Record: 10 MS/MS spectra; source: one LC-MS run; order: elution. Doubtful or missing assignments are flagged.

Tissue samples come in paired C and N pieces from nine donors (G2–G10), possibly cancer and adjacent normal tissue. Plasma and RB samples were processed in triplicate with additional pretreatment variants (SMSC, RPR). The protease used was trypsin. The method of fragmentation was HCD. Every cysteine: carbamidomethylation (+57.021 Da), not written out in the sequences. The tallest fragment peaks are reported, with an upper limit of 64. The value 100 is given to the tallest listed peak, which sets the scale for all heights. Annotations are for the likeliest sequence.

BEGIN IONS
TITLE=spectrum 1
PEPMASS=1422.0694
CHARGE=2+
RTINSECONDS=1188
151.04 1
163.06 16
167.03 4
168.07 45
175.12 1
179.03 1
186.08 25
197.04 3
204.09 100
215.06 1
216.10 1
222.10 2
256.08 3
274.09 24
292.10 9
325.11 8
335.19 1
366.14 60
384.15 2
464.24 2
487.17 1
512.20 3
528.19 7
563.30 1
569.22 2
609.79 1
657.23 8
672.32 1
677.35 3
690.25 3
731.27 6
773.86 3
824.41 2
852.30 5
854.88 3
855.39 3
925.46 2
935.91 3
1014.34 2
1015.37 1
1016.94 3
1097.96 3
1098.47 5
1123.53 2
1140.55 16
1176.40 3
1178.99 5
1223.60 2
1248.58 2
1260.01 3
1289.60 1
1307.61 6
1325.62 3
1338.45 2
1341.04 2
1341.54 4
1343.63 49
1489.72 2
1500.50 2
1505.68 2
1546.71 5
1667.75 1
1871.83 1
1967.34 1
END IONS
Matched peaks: y3 +STK (335.19), y4 +E (464.24), y5 +V (563.30), y6 +N (677.35), y7 +F (824.41), y8 +T (925.46), b2 +NT (216.10), HexNAc-2H2O oxonium (168.07), HexNAc-H2O oxonium (186.08), HexNAc oxonium (204.09), HexHexNAc oxonium (366.14), Hex2HexNAc oxonium (528.19), Y1^2+ (672.32), Y2^2+ (773.86), Y3^2+ (854.88), Y4^2+ (935.91), Y5^2+ (1016.94), Y0 (1140.55), Y1 (1343.63), Y2 (1546.71), Y3^2+ 13C (855.39)
Best match: NTTFNVESTK, glycosylated (about 1703 Da of glycan, composition uncertain)
Match probability: 90%

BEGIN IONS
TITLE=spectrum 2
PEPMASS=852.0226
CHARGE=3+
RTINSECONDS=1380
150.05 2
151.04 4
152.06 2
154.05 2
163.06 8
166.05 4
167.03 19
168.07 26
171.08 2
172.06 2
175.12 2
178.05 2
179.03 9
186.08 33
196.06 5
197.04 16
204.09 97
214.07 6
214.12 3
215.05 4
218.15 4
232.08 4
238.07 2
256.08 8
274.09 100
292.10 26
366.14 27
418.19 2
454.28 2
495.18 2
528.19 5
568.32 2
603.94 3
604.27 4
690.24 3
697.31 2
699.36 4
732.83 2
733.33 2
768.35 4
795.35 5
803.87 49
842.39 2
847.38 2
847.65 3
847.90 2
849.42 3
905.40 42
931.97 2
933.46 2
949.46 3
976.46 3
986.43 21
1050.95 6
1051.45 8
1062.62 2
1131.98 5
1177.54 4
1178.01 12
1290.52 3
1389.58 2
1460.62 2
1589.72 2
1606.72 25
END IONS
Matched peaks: y2 +AK (218.15), y4 +HV (454.28), y5 +N (568.32), y6 +M (699.36), y8 +NY (976.46), y10 +SN (1177.54), y12^2+ +SE (697.31), y13^2+ +A (732.83), y14^2+ +A (768.35), b3 +AAA (214.12), b12 (1290.52), b13 +V (1389.58), b14 +A (1460.62), HexNAc-2H2O oxonium (168.07), HexNAc-H2O oxonium (186.08), HexNAc oxonium (204.09), NeuAc-H2O oxonium (274.09), NeuAc oxonium (292.10), HexHexNAc oxonium (366.14), Y1^3+ (603.94), Y0^2+ (803.87), Y1^2+ (905.40), Y0 (1606.72), Y1^3+ 13C (604.27), y13^2+ 13C (733.33)
Best match: AAASESNNYMNHVAK + O-linked sugar of composition HexNAc1Hex1NeuAc2 (+947.323 Da) (site open)
Match probability: 90%

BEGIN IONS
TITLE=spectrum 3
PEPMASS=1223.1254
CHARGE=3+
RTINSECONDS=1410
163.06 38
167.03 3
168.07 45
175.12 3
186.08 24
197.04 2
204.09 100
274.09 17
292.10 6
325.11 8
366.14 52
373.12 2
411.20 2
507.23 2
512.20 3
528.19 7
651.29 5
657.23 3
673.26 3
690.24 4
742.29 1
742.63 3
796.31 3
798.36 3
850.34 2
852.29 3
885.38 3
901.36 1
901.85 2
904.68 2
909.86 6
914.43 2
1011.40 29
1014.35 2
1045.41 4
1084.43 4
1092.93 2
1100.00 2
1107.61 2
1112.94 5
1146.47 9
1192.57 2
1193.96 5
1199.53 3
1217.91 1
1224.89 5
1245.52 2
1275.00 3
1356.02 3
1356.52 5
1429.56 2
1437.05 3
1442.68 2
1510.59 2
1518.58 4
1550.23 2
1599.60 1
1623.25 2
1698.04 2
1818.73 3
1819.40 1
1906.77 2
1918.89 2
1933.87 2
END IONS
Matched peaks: y1 +R (175.12), y4 +TCA (507.23), y6 +GS (651.29), y7 +F (798.36), y8 +S (885.38), y9 +C (1045.41), y10 +T (1146.47), b3 +DPC (373.12), b6 +SNV (673.26), HexNAc-2H2O oxonium (168.07), HexNAc-H2O oxonium (186.08), HexNAc oxonium (204.09), HexHexNAc oxonium (366.14), HexHexNAcFuc oxonium (512.20), Hex2HexNAc oxonium (528.19), Y2^3+ (742.29), Y3^3+ (796.31), Y4^3+ (850.34), Y0^2+ (909.86), Y1^2+ (1011.40), Y1+Fuc^2+ (1084.43), Y2^2+ (1112.94), Y3^2+ (1193.96), Y4^2+ (1275.00), Y5^2+ (1356.02), Y0 (1818.73), Y2^3+ 13C (742.63), Y5^2+ 13C (1356.52)
Best match: DPCSNVTCSFGSTCAR carrying about 1849 Da of N-glycan of unsettled composition
Match probability: 90%

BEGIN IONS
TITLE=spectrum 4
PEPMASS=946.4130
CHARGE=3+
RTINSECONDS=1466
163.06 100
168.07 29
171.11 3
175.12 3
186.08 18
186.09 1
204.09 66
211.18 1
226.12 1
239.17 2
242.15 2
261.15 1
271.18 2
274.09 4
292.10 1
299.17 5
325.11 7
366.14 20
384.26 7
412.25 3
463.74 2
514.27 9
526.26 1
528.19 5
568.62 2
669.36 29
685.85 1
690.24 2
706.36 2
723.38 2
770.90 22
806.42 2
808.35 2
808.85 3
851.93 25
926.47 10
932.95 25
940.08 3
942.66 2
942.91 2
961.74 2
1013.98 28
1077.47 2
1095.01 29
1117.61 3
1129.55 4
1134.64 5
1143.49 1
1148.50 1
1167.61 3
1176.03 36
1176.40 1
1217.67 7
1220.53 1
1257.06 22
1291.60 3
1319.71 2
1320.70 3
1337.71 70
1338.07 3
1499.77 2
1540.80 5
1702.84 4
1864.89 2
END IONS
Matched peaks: y1 +R (175.12), y6 (723.38), b2 +GI (171.11), b3 +A (242.15), b4 +G (299.17), b5 +L (412.25), y6-NH3 (706.36), a4 (271.18), a5 (384.26), HexNAc-2H2O oxonium (168.07), HexNAc-H2O oxonium (186.08), HexNAc oxonium (204.09), HexHexNAc oxonium (366.14), Y2^3+ (514.27), Hex2HexNAc oxonium (528.19), Y1^2+ (669.36), Y2^2+ (770.90), Y3^2+ (851.93), Y4^2+ (932.95), Y5^2+ (1013.98), Y0 (1134.64), Y1 (1337.71), Y2 (1540.80), Y3 (1702.84), Y4 (1864.89)
Best match: GIAGLPSLHNR plus an N-glycan near 1703 Da; its composition is open
Match probability: 90%

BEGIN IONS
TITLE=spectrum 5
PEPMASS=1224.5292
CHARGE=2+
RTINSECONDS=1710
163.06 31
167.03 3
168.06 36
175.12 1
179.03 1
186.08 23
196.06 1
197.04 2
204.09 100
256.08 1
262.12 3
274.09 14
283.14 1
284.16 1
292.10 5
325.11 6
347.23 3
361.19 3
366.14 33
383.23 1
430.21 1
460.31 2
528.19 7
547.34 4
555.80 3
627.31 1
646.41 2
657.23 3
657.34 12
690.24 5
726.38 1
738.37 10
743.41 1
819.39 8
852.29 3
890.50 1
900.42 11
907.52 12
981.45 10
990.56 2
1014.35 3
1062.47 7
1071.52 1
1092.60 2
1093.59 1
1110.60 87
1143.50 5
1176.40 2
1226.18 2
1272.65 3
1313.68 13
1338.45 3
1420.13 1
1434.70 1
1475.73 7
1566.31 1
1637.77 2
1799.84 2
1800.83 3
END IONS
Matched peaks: y3 +TVK (347.23), y4 +L (460.31), y5 +S (547.34), y6 +V (646.41), b2 +FN (262.12), b3 +V (361.19), b4-H2O (430.21), b7-H2O (743.41), HexNAc-2H2O oxonium (168.06), HexNAc-H2O oxonium (186.08), HexNAc oxonium (204.09), HexHexNAc oxonium (366.14), Hex2HexNAc oxonium (528.19), Y1^2+ (555.80), Y2^2+ (657.34), Y3^2+ (738.37), Y4^2+ (819.39), Y5^2+ (900.42), Y0 (907.52), Y1 (1110.60), Y2 (1313.68), Y3 (1475.73), Y4 (1637.77), Y5 (1799.84), Y5 13C (1800.83)
Best match: FNVSLTVK plus an N-glycan near 1541 Da; its composition is open
Match probability: 90%

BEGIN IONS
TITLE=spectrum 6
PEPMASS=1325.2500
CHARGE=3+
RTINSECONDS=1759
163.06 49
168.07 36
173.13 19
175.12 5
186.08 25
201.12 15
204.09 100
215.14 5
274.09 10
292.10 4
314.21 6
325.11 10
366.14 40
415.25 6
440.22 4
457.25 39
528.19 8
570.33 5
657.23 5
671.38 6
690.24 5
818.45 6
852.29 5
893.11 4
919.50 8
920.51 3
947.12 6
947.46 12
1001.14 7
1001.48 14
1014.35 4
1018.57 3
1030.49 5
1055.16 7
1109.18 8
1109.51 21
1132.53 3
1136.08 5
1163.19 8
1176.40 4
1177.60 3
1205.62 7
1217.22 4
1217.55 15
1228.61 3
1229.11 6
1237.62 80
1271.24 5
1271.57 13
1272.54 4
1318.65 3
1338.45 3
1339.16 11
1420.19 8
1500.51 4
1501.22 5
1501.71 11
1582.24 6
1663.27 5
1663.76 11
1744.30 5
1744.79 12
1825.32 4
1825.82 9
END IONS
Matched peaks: y1 +R (175.12), y4 +PAN (457.25), y5 +I (570.33), y6 +T (671.38), y7 +F (818.45), y8 +T (919.50), y9 +V (1018.57), b2 +TV (201.12), b3 +L (314.21), b4 +T (415.25), y4-NH3 (440.22), y12-H2O (1318.65), a2 (173.13), HexNAc-2H2O oxonium (168.07), HexNAc-H2O oxonium (186.08), HexNAc oxonium (204.09), HexHexNAc oxonium (366.14), Hex2HexNAc oxonium (528.19), Y2^3+ (893.11), Y3^3+ (947.12), Y4^3+ (1001.14), Y5^3+ (1055.16), Y0^2+ (1136.08), Y1^2+ (1237.62), Y2^2+ (1339.16), Y3^2+ (1420.19), Y4^2+ (1501.22), Y5^2+ (1582.24), int. LT (215.14), Y3^3+ 13C (947.46), Y4^3+ 13C (1001.48), Y4^2+ 13C (1501.71)
Best match: TVLTPATNHM(ox)GNVTFTIPANR with an N-glycan of about 1703 Da, composition not settled
Match probability: 90%

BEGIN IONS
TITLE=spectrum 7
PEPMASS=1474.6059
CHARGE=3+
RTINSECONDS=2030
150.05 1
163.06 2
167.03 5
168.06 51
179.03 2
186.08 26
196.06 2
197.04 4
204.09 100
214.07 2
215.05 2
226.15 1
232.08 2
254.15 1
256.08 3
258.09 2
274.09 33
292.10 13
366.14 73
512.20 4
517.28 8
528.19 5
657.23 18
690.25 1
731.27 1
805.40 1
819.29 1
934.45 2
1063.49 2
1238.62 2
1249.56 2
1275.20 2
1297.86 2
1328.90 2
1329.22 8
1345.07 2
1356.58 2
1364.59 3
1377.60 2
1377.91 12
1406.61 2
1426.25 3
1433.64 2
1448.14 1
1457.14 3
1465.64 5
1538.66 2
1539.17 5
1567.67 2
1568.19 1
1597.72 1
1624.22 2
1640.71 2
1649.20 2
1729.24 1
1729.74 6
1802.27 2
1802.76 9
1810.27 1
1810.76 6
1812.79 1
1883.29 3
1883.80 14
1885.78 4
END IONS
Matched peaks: none
Best match: unidentified

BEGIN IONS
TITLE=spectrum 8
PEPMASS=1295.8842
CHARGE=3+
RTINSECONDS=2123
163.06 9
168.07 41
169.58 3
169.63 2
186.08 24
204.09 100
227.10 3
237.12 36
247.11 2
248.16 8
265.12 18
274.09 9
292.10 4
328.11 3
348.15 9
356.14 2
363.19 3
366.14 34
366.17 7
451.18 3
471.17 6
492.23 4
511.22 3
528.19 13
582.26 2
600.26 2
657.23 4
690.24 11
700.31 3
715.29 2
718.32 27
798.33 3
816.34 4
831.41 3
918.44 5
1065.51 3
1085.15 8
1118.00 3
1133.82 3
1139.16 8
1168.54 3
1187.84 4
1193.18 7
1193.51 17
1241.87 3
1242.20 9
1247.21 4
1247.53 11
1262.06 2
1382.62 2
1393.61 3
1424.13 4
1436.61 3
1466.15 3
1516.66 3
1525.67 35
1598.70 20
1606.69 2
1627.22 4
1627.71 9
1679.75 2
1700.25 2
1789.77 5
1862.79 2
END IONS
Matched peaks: y2 +TK (248.16), y3 +D (363.19), y4 +E (492.23), y6 +PE (718.32), y7 +L (831.41), y8 +S (918.44), y9 +F (1065.51), b2 +TY (265.12), b3 +T (366.17), b5 +YA (600.26), b6 +D (715.29), b7 +T (816.34), y6-H2O (700.31), b2-H2O (247.11), b3-H2O (348.15), b4-H2O (511.22), b5-H2O (582.26), b7-H2O (798.33), a2 (237.12), HexNAc-2H2O oxonium (168.07), HexNAc-H2O oxonium (186.08), HexNAc oxonium (204.09), HexHexNAc oxonium (366.14), Hex2HexNAc oxonium (528.19), Y2^3+ (1085.15), Y2+Fuc^3+ (1133.82), Y3^3+ (1139.16), Y4^3+ (1193.18), Y5^3+ (1247.21), Y0^2+ (1424.13), Y1^2+ (1525.67), Y1+Fuc^2+ (1598.70), Y2^2+ (1627.22), Y2+Fuc^2+ (1700.25), int. PE (227.10), int. PDD (328.11), int. PEE (356.14), int. TYAD (451.18), int. PEED (471.17), Y4^3+ 13C (1193.51), Y5^3+ 13C (1247.53), Y2^2+ 13C (1627.71)
Best match: TYTYADTPDDFQLHNFSLPEEDTK, glycosylated (about 1038 Da of glycan, composition uncertain)
Match probability: 90%

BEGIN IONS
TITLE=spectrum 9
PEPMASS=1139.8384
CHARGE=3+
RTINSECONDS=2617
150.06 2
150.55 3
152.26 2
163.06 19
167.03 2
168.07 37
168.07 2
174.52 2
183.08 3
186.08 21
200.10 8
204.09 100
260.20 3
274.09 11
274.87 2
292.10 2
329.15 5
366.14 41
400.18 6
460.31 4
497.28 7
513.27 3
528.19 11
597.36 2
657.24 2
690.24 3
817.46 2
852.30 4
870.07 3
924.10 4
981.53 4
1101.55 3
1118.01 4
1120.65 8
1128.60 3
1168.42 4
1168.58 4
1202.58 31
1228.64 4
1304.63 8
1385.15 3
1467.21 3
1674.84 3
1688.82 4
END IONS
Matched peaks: y2 +LK (260.20), y4 +SI (460.31), y7 +EVE (817.46), y10 +TFY (1228.64), y15 (1688.82), b2 +AQ (200.10), b3 +E (329.15), b4 +A (400.18), b5 +L (513.27), b2-NH3 (183.08), HexNAc-2H2O oxonium (168.07), HexNAc-H2O oxonium (186.08), HexNAc oxonium (204.09), HexHexNAc oxonium (366.14), Hex2HexNAc oxonium (528.19), Y1^2+ (1202.58), Y3^2+ (1385.15)
Best match: AQEALSMGNATFYEVESILK with an N-glycan of about 1216 Da, composition not settled
Match probability: 90%

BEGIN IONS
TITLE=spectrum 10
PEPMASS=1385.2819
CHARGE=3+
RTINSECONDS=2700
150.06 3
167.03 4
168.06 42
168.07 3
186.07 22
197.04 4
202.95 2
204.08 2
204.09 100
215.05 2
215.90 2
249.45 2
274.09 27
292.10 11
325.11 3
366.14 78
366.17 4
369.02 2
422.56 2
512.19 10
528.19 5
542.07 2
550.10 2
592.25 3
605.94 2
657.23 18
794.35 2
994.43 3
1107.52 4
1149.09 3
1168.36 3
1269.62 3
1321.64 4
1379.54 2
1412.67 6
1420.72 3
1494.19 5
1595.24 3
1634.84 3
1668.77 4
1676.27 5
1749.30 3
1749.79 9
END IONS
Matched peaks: y5 (592.25), y7 +TT (794.35), y9 +AE (994.43), y10 +L (1107.52), y12 +TI (1321.64), y13 +V (1420.72), y15 +TI (1634.84), HexNAc-2H2O oxonium (168.06), HexNAc-H2O oxonium (186.07), HexNAc oxonium (204.09), NeuAc-H2O oxonium (274.09), NeuAc oxonium (292.10), HexHexNAc oxonium (366.14), HexHexNAcFuc oxonium (512.19), Hex2HexNAc oxonium (528.19), HexHexNAcNeuAc oxonium (657.23), Y1^2+ (1149.09), Y4^2+ (1412.67)
Best match: FVN(HexNAc4Hex5Fuc1NeuAc1)VTIVTILAETTSDNEK
Match probability: 90%
Matched intensity: 82%
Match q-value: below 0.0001